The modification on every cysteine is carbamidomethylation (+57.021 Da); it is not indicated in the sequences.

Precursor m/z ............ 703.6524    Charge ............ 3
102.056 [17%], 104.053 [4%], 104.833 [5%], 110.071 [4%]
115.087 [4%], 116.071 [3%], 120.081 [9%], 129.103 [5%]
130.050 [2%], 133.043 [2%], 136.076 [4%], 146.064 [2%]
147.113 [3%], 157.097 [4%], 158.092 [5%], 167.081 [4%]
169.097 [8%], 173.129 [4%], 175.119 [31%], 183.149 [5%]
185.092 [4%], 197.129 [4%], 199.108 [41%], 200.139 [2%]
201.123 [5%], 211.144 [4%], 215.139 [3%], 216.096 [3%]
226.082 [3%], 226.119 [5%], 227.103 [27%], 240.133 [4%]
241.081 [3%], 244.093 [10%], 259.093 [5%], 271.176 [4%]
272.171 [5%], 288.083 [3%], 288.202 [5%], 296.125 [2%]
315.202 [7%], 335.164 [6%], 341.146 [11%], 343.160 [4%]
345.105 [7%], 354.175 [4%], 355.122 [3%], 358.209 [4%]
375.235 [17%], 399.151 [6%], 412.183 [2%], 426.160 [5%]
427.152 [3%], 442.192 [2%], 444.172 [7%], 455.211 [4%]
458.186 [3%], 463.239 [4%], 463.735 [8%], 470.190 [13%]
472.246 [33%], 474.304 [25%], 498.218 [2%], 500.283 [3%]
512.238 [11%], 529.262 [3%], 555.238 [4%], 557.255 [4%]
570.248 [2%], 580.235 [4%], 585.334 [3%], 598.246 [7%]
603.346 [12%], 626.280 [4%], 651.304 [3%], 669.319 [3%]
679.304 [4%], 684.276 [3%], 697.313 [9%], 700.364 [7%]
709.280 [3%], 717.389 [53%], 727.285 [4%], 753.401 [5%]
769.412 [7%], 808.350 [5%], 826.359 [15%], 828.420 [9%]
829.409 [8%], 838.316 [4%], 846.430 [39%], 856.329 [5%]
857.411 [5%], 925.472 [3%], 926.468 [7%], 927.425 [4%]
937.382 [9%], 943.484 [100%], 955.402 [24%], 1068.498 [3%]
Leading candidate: VGDGDLS(ph)AEEIPENEVSLR - confident
Elemental formula: C84H138N23O38P; Calculated monoisotopic mass: 2107.9311 Da; Mass error: +2.0 ppm; Matched intensity: 73%; Bond coverage: 11 of 18; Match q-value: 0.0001; Protein match: Ribosomal RNA processing protein 1 homolog B (RRP1B, Q14684); Species: Homo sapiens; Neutral mass: 2107.935 Da
Identified fragments: {"y1": 175.119, "y2": 288.202, "y3": 375.235, "y4": 474.304, "y5": 603.346, "y6": 717.389, "y7": 846.430, "y8": 943.484, "y8++": 472.246, "b2": 157.097, "b5": 444.172, "b6": 557.255, "y1-NH3": 158.092, "y2-NH3": 271.176, "y3-NH3": 358.209, "y5-H2O": 585.334, "y6-NH3": 700.364, "y7-H2O": 828.420, "y7-NH3": 829.409, "y8-H2O": 925.472, "y8-H2O++": 463.239, "y8-NH3++": 463.735, "b5-H2O": 426.160, "b7-H3PO4": 626.280, "b8-H3PO4": 697.313, "b9-H3PO4": 826.359, "b10-H3PO4": 955.402, "a2": 129.103, "a6": 529.262, "internal-SL-CO": 173.129, "internal-IP-CO": 183.149, "internal-PE-CO": 199.108, "internal-SL": 201.123, "internal-IP": 211.144, "internal-EN-CO": 216.096, "internal-EN-H2O": 226.082, "internal-PE": 227.103, "internal-EE-H2O": 241.081, "internal-EN": 244.093, "internal-EE": 259.093, "internal-DGD": 288.083, "internal-PEN": 341.146, "internal-NEV": 343.160, "internal-GDGD": 345.105, "internal-PENE": 470.190, "immonium E": 102.056}

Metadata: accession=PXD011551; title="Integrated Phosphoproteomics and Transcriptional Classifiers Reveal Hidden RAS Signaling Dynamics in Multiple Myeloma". The sample derives from Homo sapiens. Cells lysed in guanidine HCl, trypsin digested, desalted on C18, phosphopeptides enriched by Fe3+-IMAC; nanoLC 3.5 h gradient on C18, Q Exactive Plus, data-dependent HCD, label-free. Sample conditions: health: multiple myeloma; strain: MM.1S; extract: phosphopeptide enrichment (Fe3+-IMAC). The sample was digested using trypsin. Data were collected with HCD fragmentation on Q Exactive Plus.